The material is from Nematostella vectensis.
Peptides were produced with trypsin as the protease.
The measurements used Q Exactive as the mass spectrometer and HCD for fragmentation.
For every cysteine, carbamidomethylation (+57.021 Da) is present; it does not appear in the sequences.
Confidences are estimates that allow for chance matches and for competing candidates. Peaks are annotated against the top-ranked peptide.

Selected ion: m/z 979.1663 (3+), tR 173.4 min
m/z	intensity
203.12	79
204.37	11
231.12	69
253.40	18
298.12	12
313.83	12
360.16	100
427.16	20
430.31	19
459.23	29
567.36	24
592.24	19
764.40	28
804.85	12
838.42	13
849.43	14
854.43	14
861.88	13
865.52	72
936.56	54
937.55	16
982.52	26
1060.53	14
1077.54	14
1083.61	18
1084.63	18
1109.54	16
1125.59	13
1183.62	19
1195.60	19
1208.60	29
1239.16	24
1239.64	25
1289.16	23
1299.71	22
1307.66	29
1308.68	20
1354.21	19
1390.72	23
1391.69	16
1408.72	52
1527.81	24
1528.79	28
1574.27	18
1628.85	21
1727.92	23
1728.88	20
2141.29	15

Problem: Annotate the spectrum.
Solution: {"a2": 203.12, "b2": 231.12, "b3": 360.16, "y4": 430.31, "b4": 459.23, "y5": 567.36, "y14(2+)": 764.40, "y8": 865.52, "y9": 936.56, "y18(2+)": 982.52, "b10": 1109.54, "b11": 1208.60, "y23(2+)": 1239.16, "y12": 1299.71, "b12": 1307.66, "b13-H2O": 1390.72, "b13": 1408.72, "y14": 1527.81, "y15": 1628.85, "y16": 1727.92}

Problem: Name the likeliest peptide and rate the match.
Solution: {"MVEVLAEEAHVVTPMSEFAGQIHAIVK": 0.90}

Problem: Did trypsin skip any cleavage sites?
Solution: Zero.

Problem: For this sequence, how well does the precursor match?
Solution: theoretical_mz=979.1734; error=-7.2 ppm.